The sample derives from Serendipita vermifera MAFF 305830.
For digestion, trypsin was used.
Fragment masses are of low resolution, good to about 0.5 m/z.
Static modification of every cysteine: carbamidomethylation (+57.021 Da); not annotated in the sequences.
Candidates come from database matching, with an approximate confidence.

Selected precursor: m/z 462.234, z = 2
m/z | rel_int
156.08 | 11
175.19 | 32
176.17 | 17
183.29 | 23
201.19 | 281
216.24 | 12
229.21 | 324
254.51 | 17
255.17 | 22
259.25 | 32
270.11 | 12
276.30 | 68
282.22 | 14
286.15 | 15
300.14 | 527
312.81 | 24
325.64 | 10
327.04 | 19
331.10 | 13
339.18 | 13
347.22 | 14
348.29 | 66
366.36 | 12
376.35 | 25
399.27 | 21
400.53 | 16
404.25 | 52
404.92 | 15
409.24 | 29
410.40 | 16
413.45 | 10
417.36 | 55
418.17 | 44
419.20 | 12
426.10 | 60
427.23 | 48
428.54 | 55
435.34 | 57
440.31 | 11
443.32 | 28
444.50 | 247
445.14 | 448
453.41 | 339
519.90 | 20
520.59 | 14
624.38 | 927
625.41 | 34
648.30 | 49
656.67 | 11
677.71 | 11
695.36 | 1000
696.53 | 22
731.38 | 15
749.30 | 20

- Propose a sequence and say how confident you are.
  DLAYGQTR, 0.99

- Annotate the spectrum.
  y_1 = 175.19, y_2 = 276.30, y_3 = 404.25, y_5 = 624.38, y_5^2 = 312.81, y_6 = 695.36, y_6^2 = 348.29, b_2 = 229.21, b_3 = 300.14, b_6 = 648.30, y_2-17 = 259.25, y_4-18 = 443.32, a_2 = 201.19, a_4 = 435.34, parent-18^2 = 453.41, y_5 M+1 = 625.41, y_6 M+1 = 696.53

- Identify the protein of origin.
  Lysine-specific metallo-endopeptidase domain-containing protein (M408DRAFT_30179, A0A0C2W2G9), residues 409 to 416 (other genes whose proteins hold it: 9).

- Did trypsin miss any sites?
  It has none.